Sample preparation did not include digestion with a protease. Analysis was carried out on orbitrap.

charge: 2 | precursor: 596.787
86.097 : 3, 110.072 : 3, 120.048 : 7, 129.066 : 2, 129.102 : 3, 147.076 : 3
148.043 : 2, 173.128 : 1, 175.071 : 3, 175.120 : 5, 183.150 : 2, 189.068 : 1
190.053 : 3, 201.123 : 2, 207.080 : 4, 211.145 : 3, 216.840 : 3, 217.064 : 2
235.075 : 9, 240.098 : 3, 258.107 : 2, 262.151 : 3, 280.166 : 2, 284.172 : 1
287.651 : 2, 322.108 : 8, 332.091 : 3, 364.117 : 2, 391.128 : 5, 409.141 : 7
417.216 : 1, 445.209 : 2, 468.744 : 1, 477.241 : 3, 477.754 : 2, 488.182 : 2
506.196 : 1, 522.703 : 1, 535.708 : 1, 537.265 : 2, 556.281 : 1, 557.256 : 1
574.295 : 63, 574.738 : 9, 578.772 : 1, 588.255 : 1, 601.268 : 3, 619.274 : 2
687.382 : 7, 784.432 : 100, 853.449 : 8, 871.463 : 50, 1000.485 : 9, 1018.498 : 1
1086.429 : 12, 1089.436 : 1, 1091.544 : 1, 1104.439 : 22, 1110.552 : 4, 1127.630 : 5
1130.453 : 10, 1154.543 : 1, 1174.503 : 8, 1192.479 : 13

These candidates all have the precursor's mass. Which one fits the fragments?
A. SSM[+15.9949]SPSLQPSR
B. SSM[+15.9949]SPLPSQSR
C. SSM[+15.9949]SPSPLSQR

Option B.

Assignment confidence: very strong
Assignments:
* 86.097 = imm L/I
* 147.076 = a2+
* 175.071 = b2+
* 175.120 = y1+
* 183.150 = int PL-CO
* 207.080 = int SM[+15.9949]-CO
* 211.145 = int PL
* 217.064 = int SM[+15.9949]-H2O
* 235.075 = int SM[+15.9949]
* 258.107 = b3-CH4SO+
* 262.151 = y2+
* 287.651 = y5++
* 322.108 = b3+
* 391.128 = b4-H2O+
* 409.141 = b4+
* 445.209 = int M[+15.9949]SPL
* 477.241 = y4+
* 488.182 = b5-H2O+
* 506.196 = b5+
* 556.281 = y5-H2O+
* 574.295 = y5+
* 601.268 = b6-H2O+
* 619.274 = b6+
* 687.382 = y6+
* 784.432 = y7+
* 853.449 = y8-H2O+
* 871.463 = y8+
* 1000.485 = y9-H2O+
* 1018.498 = y9+